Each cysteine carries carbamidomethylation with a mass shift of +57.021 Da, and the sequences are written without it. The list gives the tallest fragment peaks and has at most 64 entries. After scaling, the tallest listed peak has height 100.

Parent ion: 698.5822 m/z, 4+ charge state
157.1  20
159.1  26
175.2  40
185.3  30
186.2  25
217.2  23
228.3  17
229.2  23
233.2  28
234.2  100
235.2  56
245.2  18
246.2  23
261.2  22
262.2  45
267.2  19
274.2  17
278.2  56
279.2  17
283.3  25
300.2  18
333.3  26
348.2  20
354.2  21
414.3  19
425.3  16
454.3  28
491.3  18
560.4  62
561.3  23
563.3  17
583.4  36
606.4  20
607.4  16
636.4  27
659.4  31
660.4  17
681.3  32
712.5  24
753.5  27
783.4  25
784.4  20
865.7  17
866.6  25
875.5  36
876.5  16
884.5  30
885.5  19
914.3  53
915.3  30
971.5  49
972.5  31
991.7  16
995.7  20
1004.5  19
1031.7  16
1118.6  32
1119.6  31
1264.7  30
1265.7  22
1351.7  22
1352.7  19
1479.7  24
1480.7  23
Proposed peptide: NFANGGAVAYPHIQSPYEYEEAAHR
Confidence: firm, 99%
PTMs: none | Formula: C125H175N35O39 | Calculated monoisotopic mass: 2790.2786 Da | Precursor mass error: +7.5 ppm | Backbone bonds with an ion: 14 of 24 | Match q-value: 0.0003 | Protein match: Uncharacterized protein (30M24.380, Q586P5) | Location: 111-135 | Taxon: Trypanosoma brucei | Observed mass: 2790.300 Da | Stretches of unproven order: N1-F2, N4-A9, H12-I13, P16-Y17, A22-H24
Marked peaks: 175.2 y1, 234.2 a2, 245.2 b2-NH3, 262.2 b2, 333.3 b3, 454.3 y4, 583.4 y5, 712.5 y6, 865.7 y14++, 875.5 y7, 876.5 y7 isotope, 914.3 y15++, 995.7 y16++, 1004.5 y8, 1264.7 y10, 1351.7 y11, 1352.7 y11 isotope, 1479.7 y12, 1480.7 y12 isotope

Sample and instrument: Taxon: Trypanosoma brucei. Conditions of this sample: strain: procyclic form 29-13; material: mitochondrial extract; extract: streptavidin pulldown of biotinylated proteins; genotype: RESC8-TurboID, RESC14 RNAi. Cleaved with trypsin. Mass spectrometer Orbitrap Fusion Lumos, fragmentation HCD. The fragment scans are low resolution (about ±0.5 m/z).